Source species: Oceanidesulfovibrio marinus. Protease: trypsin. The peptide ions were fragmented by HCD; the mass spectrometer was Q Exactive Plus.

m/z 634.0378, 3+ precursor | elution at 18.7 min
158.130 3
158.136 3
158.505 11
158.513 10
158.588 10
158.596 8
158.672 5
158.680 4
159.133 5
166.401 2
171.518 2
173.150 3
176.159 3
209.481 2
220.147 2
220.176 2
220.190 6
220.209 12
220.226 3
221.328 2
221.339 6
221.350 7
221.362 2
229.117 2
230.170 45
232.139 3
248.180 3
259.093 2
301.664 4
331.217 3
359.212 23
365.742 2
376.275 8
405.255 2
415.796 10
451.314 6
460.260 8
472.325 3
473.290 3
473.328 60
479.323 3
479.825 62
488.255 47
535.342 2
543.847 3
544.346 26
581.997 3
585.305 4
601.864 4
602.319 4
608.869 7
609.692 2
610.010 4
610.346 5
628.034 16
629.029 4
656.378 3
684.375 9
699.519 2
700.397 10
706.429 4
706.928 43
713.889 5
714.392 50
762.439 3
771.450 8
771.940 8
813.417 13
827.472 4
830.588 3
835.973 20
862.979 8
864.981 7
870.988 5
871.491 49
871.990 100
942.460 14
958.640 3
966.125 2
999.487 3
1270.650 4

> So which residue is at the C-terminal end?
The residue is lysine (K).

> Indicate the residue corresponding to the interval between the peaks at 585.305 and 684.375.
It works out to 99.070, which fits valine (V) (residue mass 99.068).

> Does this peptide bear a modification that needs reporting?
Yes, the peptide bears a TMT 6/10/11-plex tag on the N-terminus, a TMT 6/10/11-plex tag on K9 and a TMT 6/10/11-plex tag on K11.

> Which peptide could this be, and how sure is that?
(tmt)-EEPVEEGAK(tmt)PK(tmt)
Assignment confidence: confident, 99%
Lower-ranked matches: nothing close

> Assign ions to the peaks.
229.117 int(VE), 230.170 cleaved tag, 259.093 int(EE), 331.217 a1, 359.212 b1, 376.275 y1, 415.796 y3(2+), 451.314 y4(2+), 460.260 a2, 473.328 y2, 479.825 y5(2+), 488.255 b2, 535.342 y6-H2O(2+), 544.346 y6(2+), 585.305 b3, 608.869 y7(2+), 628.034 precursor-H2O(3+), 656.378 a4, 684.375 b4, 706.928 y9(2+), 714.392 b9(2+), 762.439 y10-H2O(2+), 771.450 y10(2+), 813.417 b5, 830.588 y3, 942.460 b6, 958.640 y5, 999.487 b7

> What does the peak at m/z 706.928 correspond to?
m/z 706.928 is labelled y9(2+), which refers to the last 9 residues (PVEEGAKPK), charge 2+.

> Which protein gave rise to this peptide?
4Fe-4S dicluster domain-containing protein (DQK91_03465, A0A6P1ZMU3), residues 108 to 118.

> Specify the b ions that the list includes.
b1, b2, b3, b4, b5, b6, b7 and b9.

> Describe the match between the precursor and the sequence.
Error in ppm: -0.3 (calculated m/z 634.0380).